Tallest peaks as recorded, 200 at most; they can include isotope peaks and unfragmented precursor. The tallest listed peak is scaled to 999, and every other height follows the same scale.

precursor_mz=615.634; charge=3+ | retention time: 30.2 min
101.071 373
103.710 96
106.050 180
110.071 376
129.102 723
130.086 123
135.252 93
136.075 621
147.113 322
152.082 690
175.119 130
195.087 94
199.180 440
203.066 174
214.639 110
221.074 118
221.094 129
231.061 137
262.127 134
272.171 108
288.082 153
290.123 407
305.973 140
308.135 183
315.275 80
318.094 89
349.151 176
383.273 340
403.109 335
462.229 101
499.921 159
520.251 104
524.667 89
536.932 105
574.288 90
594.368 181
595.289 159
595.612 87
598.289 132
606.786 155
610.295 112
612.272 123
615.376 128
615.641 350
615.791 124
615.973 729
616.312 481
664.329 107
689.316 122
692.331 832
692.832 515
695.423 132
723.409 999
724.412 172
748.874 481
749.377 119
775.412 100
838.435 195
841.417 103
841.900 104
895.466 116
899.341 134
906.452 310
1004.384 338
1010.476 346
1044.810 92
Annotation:
immonium Q 101.07
immonium H 110.07
immonium Y 136.08
y1 175.12
y3++ 214.64
b2 221.09
y2 272.17
b3 349.15
b4 462.23
y10++ 595.29
y12++ 692.33
y12++ iso1 692.83
y13++ 748.87
y13++ iso1 749.38
y15++ 841.42
Proposed peptides: {"YGQLGHEDTTSLDRPR": "99%"}
PTMs: none; Elemental formula: C77H121N25O28; Explained intensity: 27%; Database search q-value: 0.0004; From protein: RCC1 domain-containing protein 1 (RCCD1, A6NED2); Species: Homo sapiens; Precursor neutral mass: 1843.880 Da; Residues whose order the peaks leave open: G5-H6, E7-D13

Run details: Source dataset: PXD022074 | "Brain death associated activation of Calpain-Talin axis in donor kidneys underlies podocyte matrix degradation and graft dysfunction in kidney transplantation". Species of origin: Homo sapiens. Sample conditions: run type: fraction series; material: kidney cortex biopsy, pooled; fraction: gel slice 15. The protein sample was treated with trypsin for digestion. Spectra from Q Exactive HF.